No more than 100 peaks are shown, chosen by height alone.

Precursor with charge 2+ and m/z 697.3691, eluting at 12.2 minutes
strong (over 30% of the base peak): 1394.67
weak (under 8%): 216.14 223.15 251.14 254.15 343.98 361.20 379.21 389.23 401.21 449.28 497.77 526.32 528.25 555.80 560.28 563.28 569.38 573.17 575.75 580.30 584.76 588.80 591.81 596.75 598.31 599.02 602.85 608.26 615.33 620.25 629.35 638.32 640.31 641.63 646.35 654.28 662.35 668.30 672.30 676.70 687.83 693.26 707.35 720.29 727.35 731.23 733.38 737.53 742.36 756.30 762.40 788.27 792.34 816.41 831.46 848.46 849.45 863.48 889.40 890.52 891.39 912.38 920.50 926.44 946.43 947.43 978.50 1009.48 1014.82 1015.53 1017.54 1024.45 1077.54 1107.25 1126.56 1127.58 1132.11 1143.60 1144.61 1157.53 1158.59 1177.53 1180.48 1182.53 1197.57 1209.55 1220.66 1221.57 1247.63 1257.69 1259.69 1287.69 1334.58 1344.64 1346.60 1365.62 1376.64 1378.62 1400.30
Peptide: HIQPSVSVEQAAK (prob. 90%)
Calculated monoisotopic mass: 1392.7361 Da
Explained intensity: 8%
From protein: PX domain-containing protein (PDIGIT_LOCUS8924, A0A9W4XLC3)
Residues: 200-212
Organism: Periconia digitata
Neutral mass: 1392.724 Da
Residues whose order the peaks leave open: H1-I2, P4-S5, V6-V8, E9-A11
Peak assignments: [(1143.60, "y11"), (379.21, "b3"), (361.20, "b3-18"), (848.46, "b8"), (1158.59, "b11-18"), (588.80, "b11^2"), (1247.63, "b12"), (1144.61, "y11 13C"), (831.46, "y8"), (223.15, "a2"), (1126.56, "y11-17")]

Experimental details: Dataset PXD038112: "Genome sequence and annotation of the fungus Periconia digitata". Sample organism: Periconia digitata. Recorded for this sample: strain: Y3 (CNCM I-4278); material: mycelium. Digest: trypsin. Measurements were performed with timsTOF Pro as the instrument.